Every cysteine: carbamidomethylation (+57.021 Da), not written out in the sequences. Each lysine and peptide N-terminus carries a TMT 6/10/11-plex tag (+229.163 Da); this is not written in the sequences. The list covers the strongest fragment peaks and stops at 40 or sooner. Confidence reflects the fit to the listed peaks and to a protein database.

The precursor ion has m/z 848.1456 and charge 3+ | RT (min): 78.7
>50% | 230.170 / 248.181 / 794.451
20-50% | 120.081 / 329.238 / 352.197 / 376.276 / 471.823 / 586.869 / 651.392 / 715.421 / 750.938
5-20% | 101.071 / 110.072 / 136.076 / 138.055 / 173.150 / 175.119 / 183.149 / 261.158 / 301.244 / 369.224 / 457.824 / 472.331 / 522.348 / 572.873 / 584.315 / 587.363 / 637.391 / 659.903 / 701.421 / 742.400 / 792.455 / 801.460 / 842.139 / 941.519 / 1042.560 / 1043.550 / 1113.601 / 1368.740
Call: KLLETEEQATFPLGGTPPR
Match confidence: almost certain, 99%
Monoisotopic mass: 2541.4208 Da
Cleavages seen: 11 of 18
Order not fixed by the main ion series: K1-E4, P12-L13, G14-T16
Ions assigned:
230.170 → tag ion
794.451 → y8
715.421 → b8^2+
651.392 → b7^2+
586.869 → b6^2+
750.938 → b9^2+
120.081 → imm. F
471.823 → b4^2+
352.197 → y3-NH3
1042.560 → y10
792.455 → b10-H2O^2+
369.224 → y3
175.119 → y1
801.460 → b10^2+
584.315 → y6
941.519 → y9
1113.601 → y11
101.071 → imm. Q
522.348 → b5^2+
842.139 → p-H2O^3+

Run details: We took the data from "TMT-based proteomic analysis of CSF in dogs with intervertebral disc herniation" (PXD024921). Species of origin: Canis lupus familiaris. Sample details: material: cerebrospinal fluid; multiplexed groups: intervertebral disc herniation and healthy control, with pooled internal standard. Cleaved with trypsin. The instrument in this experiment was Q Exactive Plus.